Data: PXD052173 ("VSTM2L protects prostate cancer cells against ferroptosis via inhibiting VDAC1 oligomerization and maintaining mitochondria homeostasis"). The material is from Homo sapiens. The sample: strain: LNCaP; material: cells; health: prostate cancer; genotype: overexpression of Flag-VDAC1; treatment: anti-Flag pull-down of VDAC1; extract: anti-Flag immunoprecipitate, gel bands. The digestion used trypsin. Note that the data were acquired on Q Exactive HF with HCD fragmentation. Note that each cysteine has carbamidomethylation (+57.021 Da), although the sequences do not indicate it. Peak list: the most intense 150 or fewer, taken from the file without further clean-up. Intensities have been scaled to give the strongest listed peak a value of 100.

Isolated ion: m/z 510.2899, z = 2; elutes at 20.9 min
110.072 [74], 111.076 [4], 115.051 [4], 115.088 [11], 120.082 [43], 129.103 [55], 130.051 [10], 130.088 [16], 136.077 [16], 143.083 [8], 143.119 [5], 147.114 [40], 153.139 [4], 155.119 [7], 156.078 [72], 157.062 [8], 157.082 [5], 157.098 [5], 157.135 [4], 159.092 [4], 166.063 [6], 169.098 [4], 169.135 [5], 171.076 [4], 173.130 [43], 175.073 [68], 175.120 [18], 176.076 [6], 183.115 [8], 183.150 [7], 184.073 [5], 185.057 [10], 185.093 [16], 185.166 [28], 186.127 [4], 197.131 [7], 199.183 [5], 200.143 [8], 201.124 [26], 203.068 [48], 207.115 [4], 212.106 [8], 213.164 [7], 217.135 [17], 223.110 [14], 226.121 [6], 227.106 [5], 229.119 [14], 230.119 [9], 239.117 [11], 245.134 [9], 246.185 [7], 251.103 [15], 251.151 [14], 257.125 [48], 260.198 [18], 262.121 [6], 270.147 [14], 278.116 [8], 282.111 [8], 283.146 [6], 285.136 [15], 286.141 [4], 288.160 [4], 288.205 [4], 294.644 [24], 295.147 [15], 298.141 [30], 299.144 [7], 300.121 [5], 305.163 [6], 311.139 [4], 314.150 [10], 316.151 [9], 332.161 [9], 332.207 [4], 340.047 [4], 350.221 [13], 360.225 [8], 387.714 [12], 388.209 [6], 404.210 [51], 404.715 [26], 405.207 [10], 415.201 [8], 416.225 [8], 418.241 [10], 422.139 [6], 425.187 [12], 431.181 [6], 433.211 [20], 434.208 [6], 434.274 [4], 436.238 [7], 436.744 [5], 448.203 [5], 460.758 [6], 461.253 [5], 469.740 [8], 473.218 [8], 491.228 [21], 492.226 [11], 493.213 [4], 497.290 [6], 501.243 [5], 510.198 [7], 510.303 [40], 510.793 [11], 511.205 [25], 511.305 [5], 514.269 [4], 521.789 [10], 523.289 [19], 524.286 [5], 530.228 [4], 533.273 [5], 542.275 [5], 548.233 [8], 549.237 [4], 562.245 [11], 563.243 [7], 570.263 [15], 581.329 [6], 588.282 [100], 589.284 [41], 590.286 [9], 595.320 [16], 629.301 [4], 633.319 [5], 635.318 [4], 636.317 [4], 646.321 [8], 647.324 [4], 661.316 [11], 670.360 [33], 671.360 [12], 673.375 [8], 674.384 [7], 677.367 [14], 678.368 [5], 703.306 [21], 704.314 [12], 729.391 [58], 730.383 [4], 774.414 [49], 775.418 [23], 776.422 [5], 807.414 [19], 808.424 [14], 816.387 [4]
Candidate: VLHFYNVK
Estimated probability: 0.99
Lower-ranked matches: -
Formula: C50H74N12O11
Intensity explained: 25%
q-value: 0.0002
Protein's organism: Homo sapiens
Neutral mass: 1018.565 Da
Annotation:
110.072 → H immonium
111.076 → H immonium iso1
120.082 → F immonium
129.103 → y1-18
130.088 → y1-17
136.077 → Y immonium
147.114 → y1
185.166 → a2
213.164 → b2
246.185 → y2
332.207 → b3-18
350.221 → b3
360.225 → y3
404.210 → y6^2
404.715 → y6^2 iso1
425.187 → internal FYN
448.203 → internal HFY
460.758 → y7^2
497.290 → b4
523.289 → y4
562.245 → internal HFYN
563.243 → internal HFYN iso1
670.360 → y5
671.360 → y5 iso1
807.414 → y6
808.424 → y6 iso1